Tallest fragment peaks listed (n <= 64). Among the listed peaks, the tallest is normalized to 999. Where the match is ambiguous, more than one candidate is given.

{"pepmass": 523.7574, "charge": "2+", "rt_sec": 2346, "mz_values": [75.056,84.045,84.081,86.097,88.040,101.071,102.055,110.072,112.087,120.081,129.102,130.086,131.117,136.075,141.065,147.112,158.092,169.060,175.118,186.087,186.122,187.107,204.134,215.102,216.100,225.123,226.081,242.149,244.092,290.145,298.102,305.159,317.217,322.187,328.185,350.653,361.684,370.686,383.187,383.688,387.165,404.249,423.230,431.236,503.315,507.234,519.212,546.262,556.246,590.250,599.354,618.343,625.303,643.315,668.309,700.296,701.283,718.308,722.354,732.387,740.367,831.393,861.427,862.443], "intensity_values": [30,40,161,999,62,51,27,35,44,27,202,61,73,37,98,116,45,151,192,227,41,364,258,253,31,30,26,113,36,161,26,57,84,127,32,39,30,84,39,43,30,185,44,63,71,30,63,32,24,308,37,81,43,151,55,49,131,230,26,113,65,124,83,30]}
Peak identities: {"84.045": "Imm-E-H2O", "84.081": "Imm-K-NH3", "86.097": "Imm-L/I", "88.040": "Imm-D", "102.055": "Imm-E", "129.102": "y1-H2O", "130.086": "y1-NH3", "147.112": "y1", "158.092": "a2", "169.060": "b2-NH3", "186.087": "b2", "186.122": "y2-H2O", "187.107": "y2-NH3", "204.134": "y2", "215.102": "internal DV", "226.081": "internal NE-H2O", "244.092": "internal NE", "298.102": "b3-NH3", "317.217": "y3", "404.249": "y4", "503.315": "y5", "618.343": "y6", "732.387": "y7", "861.427": "y8"}
Sequence: ANENDVSIGK [99%]
Modifications: none
Formula: C42H71N13O18
Mass error: -3.6 ppm
Share of listed intensity explained: 56%
Bond coverage: 8 of 9
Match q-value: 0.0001
Species: Saccharomyces cerevisiae

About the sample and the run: Sample source (organism): Saccharomyces cerevisiae. The study tests an affinity resin built from a high-affinity ubiquitin-binding domain (OtUBD) for enriching ubiquitylated proteins from budding yeast lysates. One experiment compares OtUBD resin with a control resin under native and denaturing lysis. A second compares OtUBD-enriched ubiquitylomes of wild-type yeast with E3 ligase deletion strains (bre1Δ, pib1Δ) by label-free quantitation. Experimental condition: material: whole cell lysate, affinity pulldown eluate; medium: YPD; time: mid-exponential phase. Digest: trypsin. These spectra were measured on Q Exactive.